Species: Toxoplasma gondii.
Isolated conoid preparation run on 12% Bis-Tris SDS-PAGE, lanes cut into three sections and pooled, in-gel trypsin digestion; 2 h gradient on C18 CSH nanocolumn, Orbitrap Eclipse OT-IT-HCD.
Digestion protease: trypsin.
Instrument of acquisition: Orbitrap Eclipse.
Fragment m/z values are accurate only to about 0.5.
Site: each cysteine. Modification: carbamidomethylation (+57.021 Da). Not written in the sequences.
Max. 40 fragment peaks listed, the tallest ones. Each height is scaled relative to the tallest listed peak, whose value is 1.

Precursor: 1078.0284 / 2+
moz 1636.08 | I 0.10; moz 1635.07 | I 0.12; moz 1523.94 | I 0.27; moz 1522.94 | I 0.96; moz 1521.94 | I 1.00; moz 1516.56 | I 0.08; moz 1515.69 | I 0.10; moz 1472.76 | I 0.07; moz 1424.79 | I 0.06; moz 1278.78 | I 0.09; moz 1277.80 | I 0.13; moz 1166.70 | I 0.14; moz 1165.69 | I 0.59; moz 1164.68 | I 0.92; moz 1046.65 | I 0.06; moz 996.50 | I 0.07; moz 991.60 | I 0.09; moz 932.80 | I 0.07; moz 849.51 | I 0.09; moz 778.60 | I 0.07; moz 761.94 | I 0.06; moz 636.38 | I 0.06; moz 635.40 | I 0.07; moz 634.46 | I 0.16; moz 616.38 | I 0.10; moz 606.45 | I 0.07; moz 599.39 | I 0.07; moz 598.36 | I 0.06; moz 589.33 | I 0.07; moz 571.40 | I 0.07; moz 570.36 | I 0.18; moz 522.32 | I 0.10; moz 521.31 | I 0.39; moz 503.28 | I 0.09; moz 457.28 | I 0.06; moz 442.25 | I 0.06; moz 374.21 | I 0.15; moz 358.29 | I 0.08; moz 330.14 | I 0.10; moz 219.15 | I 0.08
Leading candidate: SSQAM(ox)LPFLPAFAAADSASTR, probability 99%
Modifications: oxidation on M5
Monoisotopic mass: 2154.0416 Da
Explained intensity: 73%
Protein: Uncharacterized protein (TGME49_306190, A0A125YVN5)
Matched peaks: y8 at 778.60, y9 at 849.51, y10 at 996.50, y12 at 1164.68, y13 at 1277.80, y14 at 1424.79, y15 at 1521.94, b4 at 374.21, b6 at 634.46, b9 at 991.60, b5-H2O at 503.28, b6-H2O at 616.38, a6 at 606.45, b5 or y5 at 521.31, y16 or b16 at 1635.07, b6+i at 635.40, y12+i at 1165.69, y13+i at 1278.78, y15+i at 1522.94